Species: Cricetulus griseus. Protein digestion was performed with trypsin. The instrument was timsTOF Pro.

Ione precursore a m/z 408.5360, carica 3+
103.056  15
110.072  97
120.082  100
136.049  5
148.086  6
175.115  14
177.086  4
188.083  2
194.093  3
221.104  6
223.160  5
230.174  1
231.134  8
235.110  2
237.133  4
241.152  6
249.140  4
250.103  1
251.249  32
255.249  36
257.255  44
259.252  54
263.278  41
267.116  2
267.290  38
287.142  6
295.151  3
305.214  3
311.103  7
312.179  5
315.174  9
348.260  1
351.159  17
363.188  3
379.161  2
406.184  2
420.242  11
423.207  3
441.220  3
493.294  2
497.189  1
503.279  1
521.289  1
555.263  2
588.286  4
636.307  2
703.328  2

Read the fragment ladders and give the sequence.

Precursor m/z 408.5360 at 3+ works out to 1222.586 Da neutral mass.

y ions read from the C-terminal end; the starting point is water plus a proton (19.018):
y2 312.179: +293.161 = a mass that would fit H + R
y3 441.220: +129.041 = E
y4 588.286: +147.066 = F
y5 703.328: +115.042 = D
From: last y ion; to: whole peptide (MH+); difference: 520.27 = a mass that would fit D + T, or E + S, after taking off the terminal +304.21

Reading from the N-terminal end, the b series starts at a proton (1.007):
b1 420.242: +419.235 = D with the terminal +304.21
b2 521.289: +101.047 = T
b3 636.307: +115.018 = D

That gives (+304.21)-DTDFE[293.161 Da]; these steps do not settle the rest.

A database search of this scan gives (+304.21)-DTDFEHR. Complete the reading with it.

Gap 293.161 -> HR (293.160)
Total: 1222.590 Da calculated, 1222.586 Da from the precursor.

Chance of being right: 98%
Identified fragments:
- imm. H, 110.072
- imm. F, 120.082
- y5+++, 235.110
- y2-NH3+, 295.151
- whole tag, 305.214
- y2+, 312.179
- b1+, 420.242
- y3-H2O+, 423.207
- y3+, 441.220
- a2+, 493.294
- b2-H2O+, 503.279
- b2+, 521.289
- y4+, 588.286
- b3+, 636.307
- y5+, 703.328